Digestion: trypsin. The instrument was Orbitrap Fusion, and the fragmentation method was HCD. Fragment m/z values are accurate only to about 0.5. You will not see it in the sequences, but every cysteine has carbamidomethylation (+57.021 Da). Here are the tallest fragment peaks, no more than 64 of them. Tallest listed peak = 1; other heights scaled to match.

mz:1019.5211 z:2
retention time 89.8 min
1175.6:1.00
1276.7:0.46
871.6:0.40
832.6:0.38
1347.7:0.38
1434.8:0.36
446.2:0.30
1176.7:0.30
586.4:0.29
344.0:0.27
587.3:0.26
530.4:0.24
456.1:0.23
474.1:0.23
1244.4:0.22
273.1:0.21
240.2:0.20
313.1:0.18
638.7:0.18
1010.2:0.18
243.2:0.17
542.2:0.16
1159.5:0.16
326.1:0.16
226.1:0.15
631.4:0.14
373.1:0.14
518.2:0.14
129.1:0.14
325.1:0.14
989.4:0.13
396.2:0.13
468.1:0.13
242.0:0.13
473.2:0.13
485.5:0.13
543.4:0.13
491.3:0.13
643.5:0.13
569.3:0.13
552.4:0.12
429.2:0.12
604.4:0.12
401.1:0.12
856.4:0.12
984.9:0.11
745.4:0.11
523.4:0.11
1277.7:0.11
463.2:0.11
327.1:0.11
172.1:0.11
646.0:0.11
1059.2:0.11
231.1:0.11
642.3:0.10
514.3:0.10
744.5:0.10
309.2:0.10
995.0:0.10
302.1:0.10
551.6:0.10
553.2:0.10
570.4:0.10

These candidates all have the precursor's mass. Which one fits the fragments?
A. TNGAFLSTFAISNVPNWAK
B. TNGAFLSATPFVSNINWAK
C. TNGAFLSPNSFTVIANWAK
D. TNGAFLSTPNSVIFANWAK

Candidate B, TNGAFLSATPFVSNINWAK.

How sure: 99%
Matched peaks: 1175.6: y10, 1276.7: y11, 832.6: y7, 1347.7: y12, 1434.8: y13, 1176.7: y10 13C, 586.4: b6-18, 273.1: b3, 326.1: b4-18, 631.4: y5, 518.2: y4, 129.1: y1-18, 473.2: b5-18, 491.3: b5, 604.4: b6, 745.4: y6, 1277.7: y11 13C, 463.2: a5, 744.5: b8-18